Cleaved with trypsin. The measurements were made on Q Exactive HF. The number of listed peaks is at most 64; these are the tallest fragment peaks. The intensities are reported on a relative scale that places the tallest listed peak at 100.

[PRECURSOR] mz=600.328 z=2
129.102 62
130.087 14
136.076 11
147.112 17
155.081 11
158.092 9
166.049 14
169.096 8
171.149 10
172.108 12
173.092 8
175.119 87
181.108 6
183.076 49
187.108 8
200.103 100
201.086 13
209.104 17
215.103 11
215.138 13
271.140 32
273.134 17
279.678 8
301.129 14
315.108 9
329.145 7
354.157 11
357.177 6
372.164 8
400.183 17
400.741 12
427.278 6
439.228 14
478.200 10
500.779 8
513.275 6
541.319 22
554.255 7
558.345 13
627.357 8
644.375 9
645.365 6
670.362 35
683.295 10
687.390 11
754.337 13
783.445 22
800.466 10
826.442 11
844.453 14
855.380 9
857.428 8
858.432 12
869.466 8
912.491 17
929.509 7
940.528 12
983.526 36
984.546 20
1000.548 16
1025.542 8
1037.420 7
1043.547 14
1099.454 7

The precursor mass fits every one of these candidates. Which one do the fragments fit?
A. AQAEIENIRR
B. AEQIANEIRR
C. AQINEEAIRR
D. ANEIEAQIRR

Candidate A: AQAEIENIRR.

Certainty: 0.99
Ions assigned: b2 200.10, y1 175.12, b2-17 183.08, y8-17 983.53, y5-17 670.36, b3 271.14, y6-17 783.45, y4-17 541.32, y7-17 912.49, b4 400.18, y8 1000.55, y4 558.35, AE internal 201.09, y6^2+ 400.74, a2 172.11, y5 687.39, y6 800.47, y1-17 158.09, b9 1025.54, y8^2+ 500.78, AE-28 internal 173.09, QAE internal 329.15, y7 929.51, y3-17 427.28, b5 513.28, IEN internal 357.18
Likely co-fragmented peptide: VDETAEDTYR [z=2] - b2 215.10, y3 439.23, y4 554.26, y5 683.30, y6 754.34, y7 855.38, y9 1099.45